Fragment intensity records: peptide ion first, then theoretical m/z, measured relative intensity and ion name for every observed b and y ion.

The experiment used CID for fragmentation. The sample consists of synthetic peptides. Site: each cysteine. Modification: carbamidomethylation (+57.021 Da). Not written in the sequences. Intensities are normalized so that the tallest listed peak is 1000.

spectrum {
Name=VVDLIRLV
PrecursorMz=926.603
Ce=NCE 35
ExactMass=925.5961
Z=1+
mz: 314.171 | ab: 60 | id: b3
mz: 387.271 | ab: 30 | id: y3
mz: 427.255 | ab: 80 | id: b4
mz: 500.355 | ab: 20 | id: y4
mz: 540.339 | ab: 60 | id: b5
mz: 613.440 | ab: 1000 | id: y5
mz: 696.440 | ab: 360 | id: b6
mz: 728.466 | ab: 50 | id: y6
mz: 809.524 | ab: 260 | id: b7
mz: 827.535 | ab: 330 | id: y7
}

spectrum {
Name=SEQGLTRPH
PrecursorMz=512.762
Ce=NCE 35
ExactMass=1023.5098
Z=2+
mz: 156.077 | ab: 323 | id: y1
mz: 217.082 | ab: 226 | id: b2
mz: 253.130 | ab: 484 | id: y2
mz: 312.185 | ab: 97 | id: y5^2
mz: 340.696 | ab: 65 | id: y6^2
mz: 345.140 | ab: 161 | id: b3
mz: 402.162 | ab: 226 | id: b4
mz: 404.725 | ab: 968 | id: y7^2
mz: 409.231 | ab: 355 | id: y3
mz: 435.227 | ab: 194 | id: b8^2
mz: 469.246 | ab: 355 | id: y8^2
mz: 616.294 | ab: 290 | id: b6
mz: 623.362 | ab: 323 | id: y5
mz: 680.384 | ab: 1000 | id: y6
mz: 772.395 | ab: 774 | id: b7
mz: 808.442 | ab: 323 | id: y7
mz: 869.448 | ab: 194 | id: b8
}

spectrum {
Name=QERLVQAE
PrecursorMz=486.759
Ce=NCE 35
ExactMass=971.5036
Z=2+
mz: 148.060 | ab: 290 | id: y1
mz: 219.098 | ab: 930 | id: y2
mz: 258.108 | ab: 50 | id: b2
mz: 313.685 | ab: 30 | id: b5^2
mz: 347.156 | ab: 390 | id: y3
mz: 358.208 | ab: 60 | id: y6^2
mz: 377.714 | ab: 410 | id: b6^2
mz: 413.233 | ab: 870 | id: b7^2
mz: 414.210 | ab: 380 | id: b3
mz: 422.730 | ab: 50 | id: y7^2
mz: 446.225 | ab: 110 | id: y4
mz: 527.294 | ab: 120 | id: b4
mz: 559.309 | ab: 40 | id: y5
mz: 626.362 | ab: 690 | id: b5
mz: 715.410 | ab: 110 | id: y6
mz: 754.421 | ab: 1000 | id: b6
mz: 825.458 | ab: 310 | id: b7
mz: 844.452 | ab: 30 | id: y7
}

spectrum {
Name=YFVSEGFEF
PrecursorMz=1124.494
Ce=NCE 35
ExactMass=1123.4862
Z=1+
mz: 410.207 | ab: 60 | id: b3
mz: 497.239 | ab: 40 | id: b4
mz: 499.219 | ab: 40 | id: y4
mz: 626.282 | ab: 120 | id: b5
mz: 628.261 | ab: 130 | id: y5
mz: 683.304 | ab: 90 | id: b6
mz: 715.293 | ab: 370 | id: y6
mz: 814.362 | ab: 200 | id: y7
mz: 830.372 | ab: 360 | id: b7
mz: 959.415 | ab: 1000 | id: b8
mz: 961.430 | ab: 30 | id: y8
}

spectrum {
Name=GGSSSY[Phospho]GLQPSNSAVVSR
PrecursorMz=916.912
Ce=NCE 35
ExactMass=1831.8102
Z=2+
mz: 262.151 | ab: 70 | id: y2
mz: 361.219 | ab: 240 | id: y3
mz: 376.146 | ab: 10 | id: b5
mz: 460.288 | ab: 200 | id: y4
mz: 522.775 | ab: 30 | id: y10^2
mz: 531.325 | ab: 130 | id: y5
mz: 618.357 | ab: 250 | id: y6
mz: 619.176 | ab: 90 | id: b6
mz: 676.197 | ab: 20 | id: b7
mz: 729.343 | ab: 130 | id: y13^2
mz: 732.400 | ab: 170 | id: y7
mz: 772.859 | ab: 180 | id: y14^2
mz: 789.281 | ab: 250 | id: b8
mz: 816.375 | ab: 120 | id: y15^2
mz: 819.432 | ab: 150 | id: y8
mz: 859.891 | ab: 90 | id: y16^2
mz: 888.402 | ab: 70 | id: y17^2
mz: 917.340 | ab: 10 | id: b9
mz: 1014.393 | ab: 60 | id: b10
mz: 1044.543 | ab: 1000 | id: y10
mz: 1101.425 | ab: 50 | id: b11
mz: 1157.627 | ab: 80 | id: y11
mz: 1214.649 | ab: 470 | id: y12
mz: 1215.468 | ab: 160 | id: b12
mz: 1302.500 | ab: 60 | id: b13
mz: 1373.537 | ab: 80 | id: b14
mz: 1457.678 | ab: 80 | id: y13
mz: 1472.605 | ab: 260 | id: b15
mz: 1571.674 | ab: 260 | id: b16
mz: 1658.706 | ab: 40 | id: b17
}

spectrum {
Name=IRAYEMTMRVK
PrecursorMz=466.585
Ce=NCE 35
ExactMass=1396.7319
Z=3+
mz: 135.600 | ab: 20 | id: b2^2
mz: 147.113 | ab: 50 | id: y1
mz: 171.118 | ab: 10 | id: b3^2
mz: 201.645 | ab: 50 | id: y3^2
mz: 246.181 | ab: 20 | id: y2
mz: 267.165 | ab: 50 | id: y4^2
mz: 270.192 | ab: 40 | id: b2
mz: 317.171 | ab: 230 | id: b5^2
mz: 341.230 | ab: 40 | id: b3
mz: 382.692 | ab: 60 | id: b6^2
mz: 383.209 | ab: 450 | id: y6^2
mz: 402.282 | ab: 140 | id: y3
mz: 433.215 | ab: 90 | id: b7^2
mz: 447.730 | ab: 40 | id: y7^2
mz: 504.293 | ab: 170 | id: b4
mz: 529.262 | ab: 20 | id: y8^2
mz: 533.323 | ab: 490 | id: y4
mz: 564.781 | ab: 50 | id: y9^2
mz: 576.786 | ab: 390 | id: b9^2
mz: 626.320 | ab: 430 | id: b10^2
mz: 633.336 | ab: 870 | id: b5
mz: 634.370 | ab: 1000 | id: y5
mz: 642.831 | ab: 30 | id: y10^2
mz: 764.376 | ab: 230 | id: b6
mz: 765.411 | ab: 180 | id: y6
mz: 865.424 | ab: 40 | id: b7
}

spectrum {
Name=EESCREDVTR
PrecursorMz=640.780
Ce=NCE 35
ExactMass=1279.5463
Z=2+
mz: 259.092 | ab: 50 | id: b2
mz: 276.167 | ab: 60 | id: y2
mz: 375.235 | ab: 770 | id: y3
mz: 388.206 | ab: 30 | id: y6^2
mz: 468.222 | ab: 40 | id: y7^2
mz: 490.262 | ab: 170 | id: y4
mz: 503.201 | ab: 140 | id: b8^2
mz: 511.738 | ab: 990 | id: y8^2
mz: 576.259 | ab: 730 | id: y9^2
mz: 619.305 | ab: 240 | id: y5
mz: 662.256 | ab: 40 | id: b5
mz: 791.299 | ab: 80 | id: b6
mz: 906.326 | ab: 1000 | id: b7
mz: 1005.394 | ab: 170 | id: b8
mz: 1106.442 | ab: 120 | id: b9
}

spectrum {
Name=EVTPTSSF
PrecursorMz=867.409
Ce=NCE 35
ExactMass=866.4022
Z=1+
mz: 340.150 | ab: 20 | id: y3
mz: 528.266 | ab: 30 | id: b5
mz: 538.251 | ab: 1000 | id: y5
mz: 615.298 | ab: 70 | id: b6
mz: 639.298 | ab: 320 | id: y6
mz: 702.330 | ab: 150 | id: b7
}

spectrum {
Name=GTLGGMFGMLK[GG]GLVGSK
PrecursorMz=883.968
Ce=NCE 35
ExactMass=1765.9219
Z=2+
mz: 291.166 | ab: 250 | id: y3
mz: 329.182 | ab: 30 | id: b4
mz: 386.203 | ab: 30 | id: b5
mz: 390.235 | ab: 220 | id: y4
mz: 458.285 | ab: 20 | id: y8^2
mz: 503.319 | ab: 100 | id: y5
mz: 517.244 | ab: 30 | id: b6
mz: 523.805 | ab: 50 | id: y9^2
mz: 552.316 | ab: 30 | id: y10^2
mz: 560.340 | ab: 820 | id: y6
mz: 604.302 | ab: 80 | id: b11^2
mz: 625.850 | ab: 80 | id: y11^2
mz: 632.812 | ab: 70 | id: b12^2
mz: 664.312 | ab: 80 | id: b7
mz: 689.354 | ab: 60 | id: b13^2
mz: 691.370 | ab: 190 | id: y12^2
mz: 719.881 | ab: 210 | id: y13^2
mz: 721.334 | ab: 40 | id: b8
mz: 738.889 | ab: 60 | id: b14^2
mz: 748.392 | ab: 730 | id: y14^2
mz: 767.399 | ab: 70 | id: b15^2
mz: 802.478 | ab: 660 | id: y7
mz: 804.934 | ab: 350 | id: y15^2
mz: 810.915 | ab: 130 | id: b16^2
mz: 852.374 | ab: 600 | id: b9
mz: 855.458 | ab: 490 | id: y16^2
mz: 915.562 | ab: 440 | id: y8
mz: 965.458 | ab: 70 | id: b10
mz: 1046.603 | ab: 260 | id: y9
mz: 1103.624 | ab: 1000 | id: y10
mz: 1207.596 | ab: 570 | id: b11
mz: 1250.693 | ab: 740 | id: y11
mz: 1264.618 | ab: 60 | id: b12
mz: 1377.702 | ab: 160 | id: b13
mz: 1381.733 | ab: 100 | id: y12
mz: 1438.755 | ab: 50 | id: y13
mz: 1476.770 | ab: 480 | id: b14
mz: 1495.776 | ab: 90 | id: y14
mz: 1533.792 | ab: 70 | id: b15
mz: 1620.824 | ab: 60 | id: b16
}

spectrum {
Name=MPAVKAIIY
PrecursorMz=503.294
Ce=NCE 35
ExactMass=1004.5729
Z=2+
mz: 182.081 | ab: 260 | id: y1
mz: 229.101 | ab: 50 | id: b2
mz: 295.165 | ab: 140 | id: y2
mz: 300.138 | ab: 70 | id: b3
mz: 356.215 | ab: 20 | id: b7^2
mz: 389.247 | ab: 10 | id: y7^2
mz: 399.206 | ab: 580 | id: b4
mz: 412.757 | ab: 340 | id: b8^2
mz: 437.773 | ab: 1000 | id: y8^2
mz: 479.286 | ab: 50 | id: y4
mz: 527.301 | ab: 30 | id: b5
mz: 598.338 | ab: 30 | id: b6
mz: 607.381 | ab: 110 | id: y5
mz: 706.450 | ab: 90 | id: y6
mz: 711.422 | ab: 250 | id: b7
mz: 777.487 | ab: 250 | id: y7
mz: 824.506 | ab: 530 | id: b8
mz: 874.540 | ab: 360 | id: y8
}

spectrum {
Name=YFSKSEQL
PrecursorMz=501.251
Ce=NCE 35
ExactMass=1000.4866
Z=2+
mz: 260.160 | ab: 30 | id: y2
mz: 311.139 | ab: 390 | id: b2
mz: 371.674 | ab: 10 | id: b6^2
mz: 398.171 | ab: 40 | id: b3
mz: 419.719 | ab: 10 | id: y7^2
mz: 435.703 | ab: 200 | id: b7^2
mz: 476.235 | ab: 20 | id: y4
mz: 526.266 | ab: 20 | id: b4
mz: 604.330 | ab: 40 | id: y5
mz: 613.298 | ab: 10 | id: b5
mz: 691.362 | ab: 1000 | id: y6
mz: 742.341 | ab: 70 | id: b6
mz: 838.430 | ab: 60 | id: y7
mz: 870.399 | ab: 140 | id: b7
}

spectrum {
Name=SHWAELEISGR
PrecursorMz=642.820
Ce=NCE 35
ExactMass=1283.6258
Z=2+
mz: 225.098 | ab: 290 | id: b2
mz: 232.140 | ab: 20 | id: y2
mz: 319.172 | ab: 70 | id: y3
mz: 411.178 | ab: 290 | id: b3
mz: 432.257 | ab: 100 | id: y4
mz: 482.215 | ab: 110 | id: b4
mz: 561.299 | ab: 140 | id: y5
mz: 599.304 | ab: 90 | id: y10^2
mz: 611.257 | ab: 150 | id: b5
mz: 674.383 | ab: 170 | id: y6
mz: 724.341 | ab: 90 | id: b6
mz: 803.426 | ab: 240 | id: y7
mz: 853.384 | ab: 100 | id: b7
mz: 874.463 | ab: 540 | id: y8
mz: 966.468 | ab: 80 | id: b8
mz: 1053.500 | ab: 40 | id: b9
mz: 1060.542 | ab: 1000 | id: y9
mz: 1110.521 | ab: 10 | id: b10
}